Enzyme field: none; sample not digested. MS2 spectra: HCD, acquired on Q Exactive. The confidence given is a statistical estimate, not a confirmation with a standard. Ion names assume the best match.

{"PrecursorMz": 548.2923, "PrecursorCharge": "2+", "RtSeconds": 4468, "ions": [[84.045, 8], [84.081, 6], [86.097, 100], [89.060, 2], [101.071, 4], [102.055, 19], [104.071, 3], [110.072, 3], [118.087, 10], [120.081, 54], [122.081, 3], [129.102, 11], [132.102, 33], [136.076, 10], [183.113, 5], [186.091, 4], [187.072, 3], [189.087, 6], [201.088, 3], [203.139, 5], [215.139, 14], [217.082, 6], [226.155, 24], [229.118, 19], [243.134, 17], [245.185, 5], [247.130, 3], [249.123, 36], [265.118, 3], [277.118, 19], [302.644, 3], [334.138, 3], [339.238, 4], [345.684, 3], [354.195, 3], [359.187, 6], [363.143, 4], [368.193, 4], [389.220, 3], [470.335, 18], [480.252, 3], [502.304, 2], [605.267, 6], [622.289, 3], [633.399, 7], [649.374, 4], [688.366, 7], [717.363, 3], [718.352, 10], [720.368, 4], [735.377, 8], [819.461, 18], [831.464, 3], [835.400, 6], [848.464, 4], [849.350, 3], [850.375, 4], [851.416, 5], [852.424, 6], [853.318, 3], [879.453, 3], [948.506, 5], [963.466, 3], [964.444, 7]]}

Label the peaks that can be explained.
Imm-L/I 86.10
Imm-F 120.08
a2 249.12
y1 132.10
internal-PK 226.16
b2 277.12
Imm-E 102.06
y7 819.46
y4 470.34
Imm-Y 136.08
Imm-E-H2O 84.05
y5 633.40
Imm-K-NH3 84.08
y8 948.51
y2 245.19
internal-PKL 339.24
b3 334.14
internal-YPK 389.22
internal-EG 187.07
internal-YPKL 502.30

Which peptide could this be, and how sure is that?
FEGEYPKLL
Match confidence: secure
Alternatives: none

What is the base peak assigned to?
m/z 86.097 represents Imm-L/I, namely the immonium ion of leucine or isoleucine.